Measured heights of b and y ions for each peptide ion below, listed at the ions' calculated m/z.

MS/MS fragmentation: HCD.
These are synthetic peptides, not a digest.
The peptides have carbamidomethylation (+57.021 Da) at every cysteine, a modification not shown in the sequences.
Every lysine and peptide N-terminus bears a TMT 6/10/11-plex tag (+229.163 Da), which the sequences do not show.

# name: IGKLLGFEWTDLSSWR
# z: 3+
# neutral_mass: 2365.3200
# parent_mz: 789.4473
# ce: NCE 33
m/z|intensidad (%)|asignación
175.119|48|y1+
343.254|31|b1+
361.198|9|y2+
379.270|26|b3++
400.276|5|b2+
435.812|63|b4++
448.230|8|y3+
492.355|96|b5++
520.865|45|b6++
535.262|13|y4+
594.399|39|b7++
648.346|100|y5+
658.921|93|b8++
751.960|24|b9++
757.534|2|b3+
763.373|14|y6+
802.484|13|b10++
859.998|85|b11++
864.421|14|y7+
870.618|2|b4+
916.540|10|b12++
960.056|9|b13++
983.702|3|b5+
984.033|2|y14++
1003.572|4|b14++
1012.544|17|y15++
1040.723|2|b6+
1050.500|16|y8+
1096.611|5|b15++
1179.543|5|y9+
1187.792|1|b7+
1316.834|1|b8+
1326.611|2|y10+
1383.633|4|y11+

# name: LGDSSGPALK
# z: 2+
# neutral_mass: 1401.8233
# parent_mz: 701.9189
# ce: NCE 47
m/z|intensidad (%)|asignación
343.254|43|b1+
376.276|87|y1+
400.276|21|b2+
489.360|28|y2+
515.303|100|b3+
560.397|6|y3+
602.335|19|b4+
657.450|19|y4+
689.367|18|b5+
714.471|12|y5+
746.388|27|b6+
801.503|5|y6+
843.441|7|b7+
888.535|8|y7+
914.478|12|b8+
1003.562|1|y8+
1027.562|2|b9+
1060.584|2|y9+

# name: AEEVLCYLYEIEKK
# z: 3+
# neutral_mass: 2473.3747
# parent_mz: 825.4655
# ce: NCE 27
m/z|intensidad (%)|asignación
301.207|29|b1+
367.270|99|y2++
376.276|75|y1+
430.250|42|b2+
431.792|24|y3++
488.334|100|y4++
552.855|34|y5++
559.292|33|b3+
634.387|41|y6++
658.361|24|b4+
690.929|17|y7++
733.534|22|y2+
771.445|27|b5+
772.460|38|y8++
852.476|34|y9++
862.576|47|y3+
909.018|23|y10++
931.476|28|b6+
958.552|26|y11++
975.660|18|y4+
1023.073|36|y12++
1050.060|33|b13++
1087.595|20|y13++
1094.539|18|b7+
1104.703|27|y5+
1207.623|15|b8+
1499.729|13|b10+

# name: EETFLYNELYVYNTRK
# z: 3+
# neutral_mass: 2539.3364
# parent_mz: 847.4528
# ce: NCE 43
m/z|intensidad (%)|asignación
317.216|2|y3++
359.213|42|b1+
374.237|2|y4++
376.276|64|y1+
455.769|3|y5++
488.255|49|b2+
505.303|3|y6++
532.377|2|y2+
586.835|4|y7++
589.303|67|b3+
633.424|4|y3+
643.377|8|y8++
736.371|100|b4+
747.467|5|y4+
764.920|2|y10++
849.456|72|b5+
910.531|14|y5+
1009.599|9|y6+
1012.519|19|b6+
1126.562|9|b7+
1172.662|12|y7+
1255.604|8|b8+
1285.747|5|y8+
1368.688|2|b9+
1528.832|3|y10+

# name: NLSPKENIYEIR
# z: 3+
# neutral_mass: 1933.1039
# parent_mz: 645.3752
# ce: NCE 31
m/z|intensidad (%)|asignación
175.119|40|y1+
288.203|67|y2+
344.213|13|b1+
457.297|13|b2+
544.329|20|b3+
564.345|13|b6++
621.366|27|b7++
677.908|20|b8++
695.898|13|y9++
739.414|13|y10++
759.440|20|b9++
795.956|13|y11++
823.961|100|b10++
880.503|20|b11++

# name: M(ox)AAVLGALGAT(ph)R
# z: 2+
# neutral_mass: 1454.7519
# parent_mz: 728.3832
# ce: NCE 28
m/z|intensidad (%)|asignación
175.119|100|y1+
377.206|20|b1+
448.243|10|b2+
484.192|12|y4+
519.280|19|b3+
618.348|29|b4+
725.334|12|y7+
731.432|27|b5+
788.454|9|b6+
838.418|10|y8+
859.491|21|b7+
972.575|20|b8+
1008.524|7|y10+
1029.596|8|b9+
1079.561|25|y11+
1100.634|11|b10+

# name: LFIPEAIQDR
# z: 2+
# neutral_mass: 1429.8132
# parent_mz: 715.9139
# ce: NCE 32
m/z|intensidad (%)|asignación
175.119|89|y1+
290.146|5|y2+
343.254|75|b1+
414.714|2|y7++
418.204|4|y3+
490.323|90|b2+
531.289|3|y4+
602.326|37|y5+
603.407|100|b3+
700.460|1|b4+
731.368|3|y6+
828.421|90|y7+
900.539|22|b6+
941.505|22|y8+
1013.623|12|b7+
1088.573|45|y9+
1141.682|3|b8+
1256.709|19|b9+

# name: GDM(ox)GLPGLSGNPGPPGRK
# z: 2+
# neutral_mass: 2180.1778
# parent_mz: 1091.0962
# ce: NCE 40
m/z|intensidad (%)|asignación
287.192|15|b1+
376.276|67|y1+
402.219|100|b2+
549.254|6|b3+
554.825|11|y9++
598.341|5|y10++
606.275|19|b4+
686.451|11|y4+
719.360|13|b5+
731.920|38|y13++
783.504|29|y5+
840.525|8|y6+
937.578|73|y7+
1108.642|24|y9+
1195.674|24|y10+
1308.759|10|y11+
1365.780|13|y12+
1462.833|86|y13+
1632.938|9|y15+

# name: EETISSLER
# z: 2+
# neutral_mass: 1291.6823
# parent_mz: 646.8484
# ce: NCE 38
m/z|intensidad (%)|asignación
175.119|100|y1+
304.162|5|y2+
359.213|23|b1+
417.246|3|y3+
488.255|20|b2+
504.278|4|y4+
589.303|32|b3+
591.310|8|y5+
702.387|17|b4+
704.394|7|y6+
789.419|14|b5+
805.441|13|y7+
876.451|20|b6+
934.484|12|y8+
989.535|7|b7+
1118.578|12|b8+

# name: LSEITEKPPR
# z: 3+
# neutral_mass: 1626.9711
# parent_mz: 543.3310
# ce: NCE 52
m/z|intensidad (%)|asignación
175.119|77|y1+
272.172|16|y2+
343.254|45|b1+
363.745|6|y4++
369.224|52|y3+
430.286|46|b2+
559.329|100|b3+
672.413|21|b4+
726.482|7|y4+
773.461|12|b5+
855.525|2|y5+
902.503|8|b6+
956.573|8|y6+
1069.657|2|y7+
1285.731|3|y9+

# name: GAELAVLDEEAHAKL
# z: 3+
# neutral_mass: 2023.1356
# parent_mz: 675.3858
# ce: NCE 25
m/z|intensidad (%)|asignación
287.192|2|b1+
349.232|100|y4++
358.229|3|b2+
384.750|49|y5++
449.271|21|y6++
487.271|9|b3+
489.360|61|y2+
513.793|47|y7++
560.397|86|y3+
571.306|10|y8++
600.355|12|b4+
627.848|9|y9++
671.393|29|b5+
677.382|5|y10++
697.456|44|y4+
712.901|1|y11++
732.880|25|b12++
768.399|12|b13++
768.493|8|y5+
770.461|32|b6+
883.545|10|b7+
897.536|5|y6+
998.572|13|b8+
1026.578|2|y7+
1127.615|5|b9+
1141.605|5|y8+
1254.689|1|y9+
1256.657|7|b10+
1327.694|9|b11+

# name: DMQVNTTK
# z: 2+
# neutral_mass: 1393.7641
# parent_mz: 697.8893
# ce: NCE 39
m/z|intensidad (%)|asignación
345.197|91|b1+
376.276|57|y1+
476.238|46|b2+
477.323|34|y2+
578.371|32|y3+
604.296|100|b3+
692.414|67|y4+
703.365|44|b4+
791.482|33|y5+
817.408|33|b5+
918.455|16|b6+
919.541|14|y6+
1019.503|10|b7+
1050.582|22|y7+